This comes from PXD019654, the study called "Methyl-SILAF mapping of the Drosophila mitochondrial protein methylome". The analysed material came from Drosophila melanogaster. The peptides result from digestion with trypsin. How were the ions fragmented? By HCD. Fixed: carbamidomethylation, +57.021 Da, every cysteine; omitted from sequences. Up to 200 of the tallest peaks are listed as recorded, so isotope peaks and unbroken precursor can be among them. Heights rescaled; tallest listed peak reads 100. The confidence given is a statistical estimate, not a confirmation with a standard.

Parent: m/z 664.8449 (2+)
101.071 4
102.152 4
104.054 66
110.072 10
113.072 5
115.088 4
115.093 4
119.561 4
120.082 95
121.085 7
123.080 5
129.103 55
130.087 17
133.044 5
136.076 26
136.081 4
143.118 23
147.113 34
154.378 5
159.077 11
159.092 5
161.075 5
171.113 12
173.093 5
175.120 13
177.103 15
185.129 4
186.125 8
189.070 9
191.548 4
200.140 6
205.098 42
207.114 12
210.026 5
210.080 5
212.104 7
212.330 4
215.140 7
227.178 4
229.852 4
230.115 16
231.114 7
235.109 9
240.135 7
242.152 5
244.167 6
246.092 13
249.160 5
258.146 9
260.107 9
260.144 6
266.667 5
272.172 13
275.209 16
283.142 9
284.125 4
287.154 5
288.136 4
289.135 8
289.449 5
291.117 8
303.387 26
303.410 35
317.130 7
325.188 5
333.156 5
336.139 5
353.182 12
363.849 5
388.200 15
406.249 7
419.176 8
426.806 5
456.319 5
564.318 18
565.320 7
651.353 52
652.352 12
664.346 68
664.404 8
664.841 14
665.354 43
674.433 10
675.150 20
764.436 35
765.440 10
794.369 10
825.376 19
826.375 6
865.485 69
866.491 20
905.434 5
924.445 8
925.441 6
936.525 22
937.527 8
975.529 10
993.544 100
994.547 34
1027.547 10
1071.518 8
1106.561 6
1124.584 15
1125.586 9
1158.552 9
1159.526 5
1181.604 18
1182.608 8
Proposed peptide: FGMGATLSGTMKK (0.99)
Precursor error: +9.3 ppm | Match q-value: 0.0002
Peak annotations: M immonium at 104.05, F immonium at 120.08, F immonium 13C at 121.09, y1-H2O at 129.10, y1-NH3 at 130.09, y1 at 147.11, int(GT) at 159.08, int(GM-CO) at 161.08, int(AT) at 173.09, a2 at 177.10, int(GM) at 189.07, b2 at 205.10, int(GAT-H2O) at 212.10, int(TL) at 215.14, int(GAT) at 230.12, int(LSG-H2O) at 240.14, int(GMG) at 246.09, int(LSG) at 258.15, int(MGA) at 260.11, int(MK) at 260.14, y2 at 275.21, int(GMGA) at 317.13, b3 at 336.14, y3 at 406.25, y5 at 564.32, y5 13C at 565.32, y6 at 651.35, y6 13C at 652.35, p++ at 664.84, y7 at 764.44, y7 13C at 765.44, y8 at 865.49, y8 13C at 866.49, y9 at 936.53, y9 13C at 937.53, y10-H2O at 975.53, y10 at 993.54, y10 13C at 994.55, y11 at 1124.58, y11 13C at 1125.59, y12 at 1181.60, y12 13C at 1182.61